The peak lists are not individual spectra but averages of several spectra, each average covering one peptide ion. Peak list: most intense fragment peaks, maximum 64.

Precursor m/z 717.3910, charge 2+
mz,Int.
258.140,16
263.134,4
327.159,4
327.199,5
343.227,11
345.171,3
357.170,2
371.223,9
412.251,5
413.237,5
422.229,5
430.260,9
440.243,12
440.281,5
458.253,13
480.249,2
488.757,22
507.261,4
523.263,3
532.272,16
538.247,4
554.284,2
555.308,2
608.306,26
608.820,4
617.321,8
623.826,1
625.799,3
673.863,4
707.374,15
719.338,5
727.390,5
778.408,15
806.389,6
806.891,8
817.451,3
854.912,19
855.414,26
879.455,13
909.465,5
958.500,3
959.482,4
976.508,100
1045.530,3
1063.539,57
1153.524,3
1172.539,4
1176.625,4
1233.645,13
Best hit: SIGLSPTAVTFANR (0.99)
PTMs: none | Calculated mass: 1432.7674 Da | Share of listed intensity explained: 74% | Backbone bonds with an ion: 10 of 13 | Residues whose order the peaks leave open: F11-R14
Ions assigned: 976.508 (y9) | 1063.539 (y10) | 608.306 (y5) | 488.757 (y9^2) | 258.140 (b3) | 532.272 (y10^2) | 707.374 (y6) | 778.408 (y7) | 458.253 (b5) | 879.455 (y8) | 1233.645 (y12) | 343.227 (a4) | 430.260 (a5) | 371.223 (b4) | 617.321 (y12^2) | 727.390 (b8) | 608.820 (y12-17^2) | 959.482 (y9-17) | 1176.625 (y11) | 673.863 (y13^2) | 507.261 (y4) | 523.263 (y10-18^2) | 958.500 (y9-18) | 1045.530 (y10-18) | 357.170 (SPTA internal) | 555.308 (b6) | 480.249 (y9-17^2)

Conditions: The sample was sourced from Zea mays. Acquired with CID fragmentation.